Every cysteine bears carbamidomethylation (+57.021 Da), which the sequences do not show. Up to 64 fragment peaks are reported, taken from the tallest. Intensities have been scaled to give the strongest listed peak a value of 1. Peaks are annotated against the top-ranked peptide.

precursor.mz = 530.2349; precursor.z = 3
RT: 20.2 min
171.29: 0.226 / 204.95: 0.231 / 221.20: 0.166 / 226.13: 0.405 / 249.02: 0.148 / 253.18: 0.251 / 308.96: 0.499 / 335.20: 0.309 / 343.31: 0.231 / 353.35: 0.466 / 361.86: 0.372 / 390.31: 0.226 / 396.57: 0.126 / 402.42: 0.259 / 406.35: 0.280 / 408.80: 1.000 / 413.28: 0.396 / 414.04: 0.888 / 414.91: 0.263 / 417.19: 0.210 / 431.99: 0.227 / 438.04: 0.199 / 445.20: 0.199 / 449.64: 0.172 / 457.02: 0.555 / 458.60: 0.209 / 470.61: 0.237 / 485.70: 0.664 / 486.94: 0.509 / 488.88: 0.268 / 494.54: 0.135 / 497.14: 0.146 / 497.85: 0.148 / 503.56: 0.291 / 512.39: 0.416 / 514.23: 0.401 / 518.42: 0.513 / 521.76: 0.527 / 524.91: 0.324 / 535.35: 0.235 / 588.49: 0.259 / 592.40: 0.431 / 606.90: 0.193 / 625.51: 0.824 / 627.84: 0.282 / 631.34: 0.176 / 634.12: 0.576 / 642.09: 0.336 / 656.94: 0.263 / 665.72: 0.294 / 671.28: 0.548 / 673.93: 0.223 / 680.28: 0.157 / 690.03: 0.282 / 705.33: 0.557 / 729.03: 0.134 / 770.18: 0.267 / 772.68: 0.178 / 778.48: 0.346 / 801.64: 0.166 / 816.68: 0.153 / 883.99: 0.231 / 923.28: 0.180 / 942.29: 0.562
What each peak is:
  335.20 y2
  406.35 y3
  535.35 y4
  705.33 y6
  353.35 y6^2
  588.49 y10^2
  343.31 b3
  414.04 b4
  592.40 b11^2
  627.84 b12^2
  631.34 y5-NH3
  414.91 b4+i
Peptide matches:
1. INDAPDEEGLEACR (90%)
PTMs: only the fixed ones | Elemental formula: C63H101N19O27S | Calculated monoisotopic mass: 1587.6835 Da | Precursor error: -0.4 ppm | Backbone bonds with an ion: 6 of 13 | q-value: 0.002

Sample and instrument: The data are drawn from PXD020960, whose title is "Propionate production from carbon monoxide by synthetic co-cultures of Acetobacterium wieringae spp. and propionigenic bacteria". Species listed for the study: Acetobacterium wieringae and Anaerotignum neopropionicum DSM 3847. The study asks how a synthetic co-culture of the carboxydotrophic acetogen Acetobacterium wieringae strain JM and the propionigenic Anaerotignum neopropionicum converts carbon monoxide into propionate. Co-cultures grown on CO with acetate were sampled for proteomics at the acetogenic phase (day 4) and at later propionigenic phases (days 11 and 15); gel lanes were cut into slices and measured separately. Cell pellets lysed in SDS buffer with sonication; 60 µg protein run shortly on SDS-PAGE, lane cut into four slices, reduced, alkylated, in-gel trypsin digested, C18 cleanup; nanoLC C18 reversed phase, LTQ-Orbitrap XL positive mode, data-dependent CID MS/MS, label-free quantitation. Proteins were cut into peptides with trypsin. Fragmentation by CID. Fragment masses are of low resolution, good to about 0.5 m/z.